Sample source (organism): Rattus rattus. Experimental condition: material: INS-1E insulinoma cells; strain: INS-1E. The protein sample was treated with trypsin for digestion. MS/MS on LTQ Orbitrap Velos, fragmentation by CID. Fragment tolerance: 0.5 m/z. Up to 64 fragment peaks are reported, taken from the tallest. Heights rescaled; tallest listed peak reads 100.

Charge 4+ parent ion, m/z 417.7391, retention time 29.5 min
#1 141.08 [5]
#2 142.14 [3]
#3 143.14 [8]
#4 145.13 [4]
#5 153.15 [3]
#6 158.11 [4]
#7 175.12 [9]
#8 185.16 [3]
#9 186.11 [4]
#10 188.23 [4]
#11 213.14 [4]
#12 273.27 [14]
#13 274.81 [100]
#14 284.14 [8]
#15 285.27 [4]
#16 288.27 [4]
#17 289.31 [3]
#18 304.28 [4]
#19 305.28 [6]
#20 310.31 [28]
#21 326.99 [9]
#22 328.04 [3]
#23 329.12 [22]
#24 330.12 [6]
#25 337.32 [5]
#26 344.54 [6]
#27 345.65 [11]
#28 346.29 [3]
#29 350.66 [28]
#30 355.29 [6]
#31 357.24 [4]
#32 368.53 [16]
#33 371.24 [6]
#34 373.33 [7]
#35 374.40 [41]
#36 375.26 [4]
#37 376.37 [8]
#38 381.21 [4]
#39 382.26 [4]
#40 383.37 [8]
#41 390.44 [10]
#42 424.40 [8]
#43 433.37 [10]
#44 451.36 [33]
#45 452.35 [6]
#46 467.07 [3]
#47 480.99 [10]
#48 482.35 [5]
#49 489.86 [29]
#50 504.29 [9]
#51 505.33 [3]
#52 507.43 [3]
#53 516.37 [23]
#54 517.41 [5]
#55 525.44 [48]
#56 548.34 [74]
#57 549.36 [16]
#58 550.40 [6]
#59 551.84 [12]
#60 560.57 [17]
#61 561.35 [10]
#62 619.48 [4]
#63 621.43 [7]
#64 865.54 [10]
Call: [+304.2054]-AGSDTELAAPK[+304.2054] [0.99]
Molecular formula: C58[13C]14H122N18[15N]2O24; Theoretical neutral mass: 1666.9351 Da; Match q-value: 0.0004; Protein: Fatty acid synthase (Fasn, P12785); Residues: 2189-2199; Precursor neutral mass: 1666.927 Da; Residues the ladder does not order: G2-T5
What each peak is: y(1) (451.36) | y(2) (548.34) | y(2)²⁺ (274.81) | y(3) (619.48) | y(3)²⁺ (310.31) | y(6)²⁺ (467.07) | b(1) (376.37) | b(6) (865.54) | b(7)²⁺ (489.86) | b(8)²⁺ (525.44) | b(7)-H2O²⁺ (480.99) | b(8)-H2O²⁺ (516.37) | b(9)-H2O²⁺ (551.84) | b(2) or b(6)²⁺ (433.37) | y(1) M+1 (452.35) | y(2) M+1 (549.36)